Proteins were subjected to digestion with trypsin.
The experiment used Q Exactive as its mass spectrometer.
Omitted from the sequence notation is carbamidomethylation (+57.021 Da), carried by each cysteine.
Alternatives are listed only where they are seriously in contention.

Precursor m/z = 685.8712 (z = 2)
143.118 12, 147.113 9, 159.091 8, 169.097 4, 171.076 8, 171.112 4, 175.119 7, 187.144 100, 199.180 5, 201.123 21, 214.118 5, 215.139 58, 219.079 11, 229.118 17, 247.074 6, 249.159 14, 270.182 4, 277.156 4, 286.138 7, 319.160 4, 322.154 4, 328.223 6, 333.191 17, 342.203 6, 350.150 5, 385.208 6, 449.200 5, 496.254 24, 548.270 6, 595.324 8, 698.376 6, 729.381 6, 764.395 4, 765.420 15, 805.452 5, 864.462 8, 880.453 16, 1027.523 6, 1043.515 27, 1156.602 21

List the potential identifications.
1. TLLYDGLVYWK | confident, 99%

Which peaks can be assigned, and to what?
y1 147.11 | y2 333.19 | y3 496.25 | y4 595.32 | y6 765.42 | y7 880.45 | y8 1043.52 | y9 1156.60 | b2 215.14 | b3 328.22 | a2 187.14 | int(GL-CO) 143.12 | int(GL) 171.11 | int(LY-CO) 249.16 | int(GLV) 270.18 | int(LY) 277.16 | int(DGL) 286.14 | int(YW-CO) 322.15 | int(YW) 350.15 | int(DGLV) 385.21 | int(LYDG) 449.20 | immonium W 159.09

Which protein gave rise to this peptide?
Rho guanine nucleotide exchange factor 28 (ARHGEF28, Q8N1W1), residues 1086 to 1096.

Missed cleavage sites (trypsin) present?
There are none.